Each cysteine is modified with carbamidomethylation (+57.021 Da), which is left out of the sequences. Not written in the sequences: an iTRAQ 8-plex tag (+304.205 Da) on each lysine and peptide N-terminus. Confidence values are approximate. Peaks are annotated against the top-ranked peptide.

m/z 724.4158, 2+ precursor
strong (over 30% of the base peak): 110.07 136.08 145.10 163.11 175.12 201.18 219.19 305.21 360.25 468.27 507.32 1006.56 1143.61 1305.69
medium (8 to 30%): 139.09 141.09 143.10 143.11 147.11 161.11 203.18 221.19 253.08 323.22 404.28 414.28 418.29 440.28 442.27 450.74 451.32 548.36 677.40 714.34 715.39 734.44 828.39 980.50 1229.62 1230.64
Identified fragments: 110.07 = immonium H | 175.12 = y1 | 414.28 = a1 | 442.27 = b1 | 450.74 = b5++ | 548.36 = y4 | 677.40 = y5 | 1006.56 = y8
Leading candidate: HSLEEFLIR (99%)
Monoisotopic mass: 1446.8138 Da | Precursor error: +2.3 ppm | Cleavages seen: 4 of 8 | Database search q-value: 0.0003 | Residues whose order the peaks leave open: S2-E4, F6-I8

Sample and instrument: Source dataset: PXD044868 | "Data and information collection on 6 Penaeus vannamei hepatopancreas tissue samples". In terms of species, the sample is from Penaeus vannamei. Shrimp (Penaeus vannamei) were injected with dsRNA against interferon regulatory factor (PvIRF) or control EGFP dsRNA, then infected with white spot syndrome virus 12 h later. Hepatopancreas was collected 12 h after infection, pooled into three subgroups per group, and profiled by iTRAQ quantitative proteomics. Recorded for this sample: material: hepatopancreas; treatment: white spot syndrome virus infection; time: 12 h post infection. The proteins had been digested by trypsin. The instrument was Q Exactive HF.